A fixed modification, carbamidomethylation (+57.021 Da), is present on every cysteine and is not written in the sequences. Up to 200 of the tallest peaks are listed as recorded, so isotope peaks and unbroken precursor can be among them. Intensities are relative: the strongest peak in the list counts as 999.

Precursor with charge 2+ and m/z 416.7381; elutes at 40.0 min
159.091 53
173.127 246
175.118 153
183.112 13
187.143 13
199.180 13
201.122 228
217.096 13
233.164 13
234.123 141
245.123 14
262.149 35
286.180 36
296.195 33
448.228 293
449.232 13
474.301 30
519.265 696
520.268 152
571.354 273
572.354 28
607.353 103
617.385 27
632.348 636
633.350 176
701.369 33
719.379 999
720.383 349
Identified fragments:
mz,ion
175.118,y1
262.149,y2
448.228,y3
519.265,y4
632.348,y5
719.379,y6
201.122,b2
245.123,y2-NH3
701.369,y6-H2O
183.112,b2-H2O
296.195,b3-H2O
173.127,a2
159.091,imm. W
449.232,y3 isotope
520.268,y4 isotope
633.350,y5 isotope
720.383,y6 isotope
Call: ISIAWSR, probability 50%; alternatively LSIAWSR, probability 50%
Leucine and isoleucine cannot be told apart here.

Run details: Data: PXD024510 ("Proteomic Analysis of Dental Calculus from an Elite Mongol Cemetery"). Sample details: organism: Homo sapiens; material: dental calculus (archaeological); extract: SP3 protein extraction, trypsin digest. The digestion used trypsin. Instrument of acquisition: Q Exactive.